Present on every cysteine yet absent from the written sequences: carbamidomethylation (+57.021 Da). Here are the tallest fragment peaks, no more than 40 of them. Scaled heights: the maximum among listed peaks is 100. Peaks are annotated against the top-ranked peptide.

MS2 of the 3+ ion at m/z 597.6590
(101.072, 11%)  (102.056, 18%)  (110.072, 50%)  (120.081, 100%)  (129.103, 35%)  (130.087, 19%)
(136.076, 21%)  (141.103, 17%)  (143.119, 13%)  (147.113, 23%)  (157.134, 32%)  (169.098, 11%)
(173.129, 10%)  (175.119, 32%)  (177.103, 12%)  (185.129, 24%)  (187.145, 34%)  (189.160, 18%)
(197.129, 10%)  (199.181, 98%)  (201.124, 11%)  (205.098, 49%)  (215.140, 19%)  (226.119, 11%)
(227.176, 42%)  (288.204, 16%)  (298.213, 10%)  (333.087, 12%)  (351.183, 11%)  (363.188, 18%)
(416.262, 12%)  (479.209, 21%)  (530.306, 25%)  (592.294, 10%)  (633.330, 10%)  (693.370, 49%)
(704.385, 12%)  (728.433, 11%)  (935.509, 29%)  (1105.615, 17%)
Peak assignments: 175.119 = y1 +R | 288.204 = y2 +I | 416.262 = y3 +Q | 530.306 = y4 +N | 693.370 = y5 +Y | 935.509 = y6 +K(gg) | 1105.615 = y8 +GL | 633.330 = y9^2 +C | 227.176 = b2 +IL | 298.213 = b3 +A | 199.181 = a2 | 333.087 = int(DCG) | 101.072 = Imm-Q | 136.076 = Imm-Y
Top candidate: ILALDCGLK(gg)YNQIR
ID confidence: confident
Modified residues: a diglycine remnant of ubiquitin on K9; Formula: C78H131N23O23S; Calculated mass: 1789.9509 Da; Mass error: +2.4 ppm; Explained intensity: 39%; Cleavages seen: 10 of 13; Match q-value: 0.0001; Protein's organism: Homo sapiens

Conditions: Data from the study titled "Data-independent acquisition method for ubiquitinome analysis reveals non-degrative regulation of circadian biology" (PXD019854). The origin of the sample is Homo sapiens. The protease here was trypsin. Spectra were recorded on Q Exactive using HCD fragmentation.